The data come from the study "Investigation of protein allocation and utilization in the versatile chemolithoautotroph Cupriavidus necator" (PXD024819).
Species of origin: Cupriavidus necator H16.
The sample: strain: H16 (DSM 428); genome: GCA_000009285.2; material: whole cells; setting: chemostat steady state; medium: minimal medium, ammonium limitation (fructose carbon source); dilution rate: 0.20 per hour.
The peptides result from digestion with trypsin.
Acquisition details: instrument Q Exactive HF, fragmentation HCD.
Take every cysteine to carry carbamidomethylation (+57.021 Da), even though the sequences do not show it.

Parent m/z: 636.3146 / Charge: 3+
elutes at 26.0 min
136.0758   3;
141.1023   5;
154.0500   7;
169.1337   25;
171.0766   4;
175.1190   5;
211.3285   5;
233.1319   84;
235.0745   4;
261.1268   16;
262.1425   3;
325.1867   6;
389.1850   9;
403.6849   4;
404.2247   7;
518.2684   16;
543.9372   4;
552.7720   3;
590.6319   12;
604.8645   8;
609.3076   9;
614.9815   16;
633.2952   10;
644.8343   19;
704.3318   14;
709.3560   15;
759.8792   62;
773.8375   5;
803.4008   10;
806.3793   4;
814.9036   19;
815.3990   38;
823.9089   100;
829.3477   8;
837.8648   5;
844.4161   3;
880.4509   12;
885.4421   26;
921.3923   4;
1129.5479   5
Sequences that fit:
- M[Oxidation]IQTESRLEVADNTGAR, probability 99%
Modified residues: oxidation on M1
Monoisotopic mass: 1905.9214 Da
Precursor error: +0.3 ppm
Share of listed intensity explained: 75%
Cleavages seen: 11 of 16
Protein: Large ribosomal subunit protein uL14 (rplN, Q0K629)
Organism: Cupriavidus necator
Precursor neutral mass: 1905.922 Da
Fragment annotation:
823.9089 y15 2+
233.1319 a2
759.8792 y14 2+
815.3990 y15-NH3 2+
644.8343 y12 2+
814.9036 y15-H2O 2+
518.2684 y5
614.9815 precursor-CH4SO 3+
261.1268 b2
709.3560 y13 2+
704.3318 y7
880.4509 y16 2+
803.4008 y8
633.2952 y6
389.1850 b3
404.2247 y4
325.1867 b3-CH4SO
175.1190 y1
552.7720 b9 2+